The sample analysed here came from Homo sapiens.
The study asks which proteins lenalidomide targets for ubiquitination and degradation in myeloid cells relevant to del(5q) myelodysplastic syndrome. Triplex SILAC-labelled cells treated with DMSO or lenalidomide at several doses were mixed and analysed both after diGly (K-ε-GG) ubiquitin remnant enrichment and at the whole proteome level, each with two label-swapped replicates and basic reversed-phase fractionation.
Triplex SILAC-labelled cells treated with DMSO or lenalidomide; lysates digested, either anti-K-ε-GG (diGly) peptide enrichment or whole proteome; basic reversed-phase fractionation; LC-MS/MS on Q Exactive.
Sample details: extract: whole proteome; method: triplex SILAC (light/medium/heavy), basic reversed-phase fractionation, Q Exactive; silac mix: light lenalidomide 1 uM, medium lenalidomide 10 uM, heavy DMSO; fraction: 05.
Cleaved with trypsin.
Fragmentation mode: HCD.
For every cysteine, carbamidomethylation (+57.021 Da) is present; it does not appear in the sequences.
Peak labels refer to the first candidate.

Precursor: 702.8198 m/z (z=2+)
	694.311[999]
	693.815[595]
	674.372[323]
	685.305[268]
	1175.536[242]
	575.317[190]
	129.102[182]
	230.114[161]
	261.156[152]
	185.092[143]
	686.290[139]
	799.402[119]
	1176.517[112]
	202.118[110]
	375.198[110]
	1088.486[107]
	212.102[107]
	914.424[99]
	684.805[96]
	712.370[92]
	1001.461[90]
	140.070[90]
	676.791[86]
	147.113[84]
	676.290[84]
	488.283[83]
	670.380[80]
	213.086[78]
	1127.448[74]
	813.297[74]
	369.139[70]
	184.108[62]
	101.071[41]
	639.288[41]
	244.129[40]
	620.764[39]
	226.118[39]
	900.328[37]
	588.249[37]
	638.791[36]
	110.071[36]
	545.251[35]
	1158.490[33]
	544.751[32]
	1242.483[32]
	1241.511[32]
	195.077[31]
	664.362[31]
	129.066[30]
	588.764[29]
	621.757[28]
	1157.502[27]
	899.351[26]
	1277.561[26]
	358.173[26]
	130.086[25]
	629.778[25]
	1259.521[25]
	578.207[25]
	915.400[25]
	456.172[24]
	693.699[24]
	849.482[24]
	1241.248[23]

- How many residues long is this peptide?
  13 residues.

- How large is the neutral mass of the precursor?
  The neutral mass is 1403.625 Da, from (m/z − 1.00728) × 2.

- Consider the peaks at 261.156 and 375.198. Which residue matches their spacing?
  The separation is 114.042, consistent with asparagine (N) at residue mass 114.043.

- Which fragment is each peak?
  147.113,y1 +K
261.156,y2 +N
375.198,y3 +N
488.283,y4 +L
575.317,y5 +S
712.370,y6 +H
799.402,y7 +S
914.424,y8 +D
1001.461,y9 +S
1088.486,y10 +S
544.751,y10^2+
1175.536,y11 +S
638.791,y12^2+ +T
230.114,b2 +QT
129.102,y1-H2O
130.086,y1-NH3
244.129,y2-NH3
358.173,y3-NH3
1157.502,y11-H2O
1158.490,y11-NH3
212.102,b2-H2O
213.086,b2-NH3
813.297,b8-NH3
899.351,b9-H2O
900.328,b9-NH3
1127.448,b11-NH3
1241.511,b12-NH3
620.764,b12-H2O^2+
101.071,a1
202.118,a2
693.815,precursor-H2O^2+
694.311,precursor-NH3^2+
110.071,imm(H)
545.251,y10^2+ isotope
639.288,y12^2+ isotope

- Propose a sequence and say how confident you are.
  QTSSSDSHSLNNK (almost certain, 99%)

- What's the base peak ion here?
  At m/z 694.311: precursor-NH3^2+, corresponding to the whole peptide after loss of ammonia.

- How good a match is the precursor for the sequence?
  The m/z calculates to 702.8211, so the error is -1.9 ppm.